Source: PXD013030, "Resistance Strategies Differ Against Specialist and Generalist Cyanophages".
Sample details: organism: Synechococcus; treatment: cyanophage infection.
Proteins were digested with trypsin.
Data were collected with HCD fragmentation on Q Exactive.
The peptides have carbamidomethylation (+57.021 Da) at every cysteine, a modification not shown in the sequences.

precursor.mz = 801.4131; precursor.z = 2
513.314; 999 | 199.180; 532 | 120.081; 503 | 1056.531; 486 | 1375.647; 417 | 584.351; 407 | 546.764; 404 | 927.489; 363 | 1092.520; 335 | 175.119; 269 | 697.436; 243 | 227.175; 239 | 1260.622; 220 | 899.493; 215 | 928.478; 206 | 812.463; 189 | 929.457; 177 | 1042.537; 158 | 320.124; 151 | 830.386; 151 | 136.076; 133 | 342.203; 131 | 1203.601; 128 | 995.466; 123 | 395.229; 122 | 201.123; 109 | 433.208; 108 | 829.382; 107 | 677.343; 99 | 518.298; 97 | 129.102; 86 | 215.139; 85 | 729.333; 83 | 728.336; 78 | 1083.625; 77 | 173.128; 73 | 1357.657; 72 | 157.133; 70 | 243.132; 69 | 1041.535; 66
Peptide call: LLDGFEDDLAPLQR (confidence 0.99)
PTMs: none | Calculated mass: 1600.8097 Da | Error: +1.2 ppm | Explained intensity: 63% | Observed mass: 1600.812 Da | Residues whose order the peaks leave open: P11-Q13
Matched peaks:
- 513.314: y4
- 199.180: a2
- 120.081: immonium F
- 1056.531: y9
- 1375.647: y12
- 584.351: y5
- 927.489: y8
- 175.119: y1
- 697.436: y6
- 227.175: b2
- 1260.622: y11
- 812.463: y7
- 320.124: internal DGF
- 342.203: b3
- 1203.601: y10
- 433.208: internal LDGF